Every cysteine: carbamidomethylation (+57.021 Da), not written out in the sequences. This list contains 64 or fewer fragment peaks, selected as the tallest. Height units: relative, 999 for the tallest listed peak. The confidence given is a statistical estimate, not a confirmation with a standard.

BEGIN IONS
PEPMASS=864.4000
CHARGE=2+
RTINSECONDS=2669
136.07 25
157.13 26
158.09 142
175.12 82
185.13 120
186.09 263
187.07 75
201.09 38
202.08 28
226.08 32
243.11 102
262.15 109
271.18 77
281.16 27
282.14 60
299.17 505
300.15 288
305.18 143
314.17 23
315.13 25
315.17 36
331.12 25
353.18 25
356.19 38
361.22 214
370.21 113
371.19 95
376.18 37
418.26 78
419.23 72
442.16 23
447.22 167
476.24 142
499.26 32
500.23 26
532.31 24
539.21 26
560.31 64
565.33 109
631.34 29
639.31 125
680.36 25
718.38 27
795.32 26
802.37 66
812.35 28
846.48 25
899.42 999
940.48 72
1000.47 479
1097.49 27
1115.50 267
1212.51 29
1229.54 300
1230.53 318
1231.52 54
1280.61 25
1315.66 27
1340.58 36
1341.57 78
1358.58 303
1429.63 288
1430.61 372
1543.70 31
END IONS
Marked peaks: 136.07 [imm(Y)], 157.13 [int AL-CO], 158.09 [a2], 175.12 [y1], 185.13 [int AL], 186.09 [b2], 201.09 [int AE], 262.15 [y2], 271.18 [a3], 281.16 [b3-H2O], 282.14 [b3-NH3], 299.17 [b3], 314.17 [int LAE], 315.13 [int AEN], 331.12 [int NDT], 353.18 [b4-NH3], 361.22 [y3], 370.21 [b4], 442.16 [int YYD], 476.24 [y4], 539.21 [int PYYD], 639.31 [y5], 802.37 [y6], 899.42 [y7], 1000.47 [y8], 1097.49 [y9-H2O], 1115.50 [y9], 1212.51 [y10-NH3], 1229.54 [y10], 1230.53 [y10 isotope], 1340.58 [y11-H2O], 1358.58 [y11], 1429.63 [y12]
Candidates: {"NALAENDTPYYDVSR": 0.99}
Modified residues: none | Theoretical neutral mass: 1726.7798 Da | Precursor mass error: +3.2 ppm | Share of listed intensity explained: 70% | Bonds covered: 13 of 14 | Stretches of unproven order: N1-A2

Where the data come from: Sample species: Homo sapiens. Fragmentation by HCD.